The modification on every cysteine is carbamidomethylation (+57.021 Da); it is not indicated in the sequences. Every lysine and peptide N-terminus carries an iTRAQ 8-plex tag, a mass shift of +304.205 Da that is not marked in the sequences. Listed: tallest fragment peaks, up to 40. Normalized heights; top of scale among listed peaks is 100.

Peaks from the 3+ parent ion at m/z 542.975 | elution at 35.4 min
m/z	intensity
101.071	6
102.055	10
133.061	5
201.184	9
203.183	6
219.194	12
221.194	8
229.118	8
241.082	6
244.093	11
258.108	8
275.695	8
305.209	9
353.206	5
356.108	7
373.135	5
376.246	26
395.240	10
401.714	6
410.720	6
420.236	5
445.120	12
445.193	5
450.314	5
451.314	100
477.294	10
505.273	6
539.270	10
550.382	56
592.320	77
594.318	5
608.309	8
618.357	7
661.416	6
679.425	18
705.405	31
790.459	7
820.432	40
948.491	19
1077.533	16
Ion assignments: 101.07 Q immonium; 102.06 E immonium; 229.12 int DL; 244.09 int DQ; 258.11 int QE; 275.70 y2++; 305.21 whole tag; 373.14 int DQE; 376.25 b1; 395.24 y4-H2O++; 445.19 int TDLD; 451.31 y1; 477.29 b2; 550.38 y2; 592.32 b3; 661.42 y3-H2O; 679.43 y3; 705.41 b4; 790.46 y4-NH3; 820.43 b5; 948.49 b6; 1077.53 b7
First choice: ATDLDQEVK (99%)
Chemical formula: C56[13C]14H119N17[15N]2O24
Backbone bonds with an ion: 8 of 8
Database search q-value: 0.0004
Protein: Cullin-associated NEDD8-dissociated protein 2 (Cand2, Q9R0L4)
Residues: 617-625
Measured neutral mass: 1625.903 Da
Order taken from the database: none

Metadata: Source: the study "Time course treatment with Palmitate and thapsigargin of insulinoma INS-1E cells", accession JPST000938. organism=Rattus rattus. Sample details: material: INS-1E insulinoma cells; strain: INS-1E. Proteolytic enzyme: trypsin. Fragmentation by HCD; spectra measured on LTQ Orbitrap Velos.